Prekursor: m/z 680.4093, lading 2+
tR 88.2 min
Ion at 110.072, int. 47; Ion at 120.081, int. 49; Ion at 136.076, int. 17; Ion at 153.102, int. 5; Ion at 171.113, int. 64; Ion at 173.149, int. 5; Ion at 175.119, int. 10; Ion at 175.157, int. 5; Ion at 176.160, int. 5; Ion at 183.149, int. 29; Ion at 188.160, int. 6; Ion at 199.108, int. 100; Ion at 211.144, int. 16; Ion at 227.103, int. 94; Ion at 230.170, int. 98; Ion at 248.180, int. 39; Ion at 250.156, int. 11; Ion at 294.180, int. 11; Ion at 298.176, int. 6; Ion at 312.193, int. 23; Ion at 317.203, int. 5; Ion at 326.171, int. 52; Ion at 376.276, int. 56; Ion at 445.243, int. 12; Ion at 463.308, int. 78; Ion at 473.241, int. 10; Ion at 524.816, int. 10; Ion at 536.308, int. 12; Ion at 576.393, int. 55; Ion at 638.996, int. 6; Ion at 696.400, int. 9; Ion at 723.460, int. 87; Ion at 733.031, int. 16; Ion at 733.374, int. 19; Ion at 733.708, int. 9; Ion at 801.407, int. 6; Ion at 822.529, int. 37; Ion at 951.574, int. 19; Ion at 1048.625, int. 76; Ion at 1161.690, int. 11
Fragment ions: 376.276: y1 +K(+229.16) | 463.308: y2 +S | 576.393: y3 +L | 723.460: y4 +F | 822.529: y5 +V | 951.574: y6 +E | 1048.625: y7 +P | 524.816: y7 2+ | 199.108: b2 +TP | 312.193: b3 +L | 294.180: b3-H2O | 171.113: a2 | 183.149: internal PL-CO | 211.144: internal PL | 227.103: internal PE | 326.171: internal PEV | 473.241: internal PEVF | 536.308: internal PLPEV | 120.081: immonium F | 230.170: tag ion
Sequence: TPLPEVFLSK(+229.16) (prob. 0.99)
Modified residues: a TMT 6/10/11-plex tag on K10; Monoisotopic mass: 1358.8012 Da; Error: +2.1 ppm; Cleavages seen: 8 of 9; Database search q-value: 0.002; Protein match: Vitamin D-binding protein (GC, A0ABI7XRM3); Residues: 354-363; Residues whose order the peaks leave open: T1-P2

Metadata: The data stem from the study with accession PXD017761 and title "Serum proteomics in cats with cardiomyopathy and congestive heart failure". Sample: Felis catus. Enzyme used for proteolysis: trypsin. Instrument of acquisition: Q Exactive.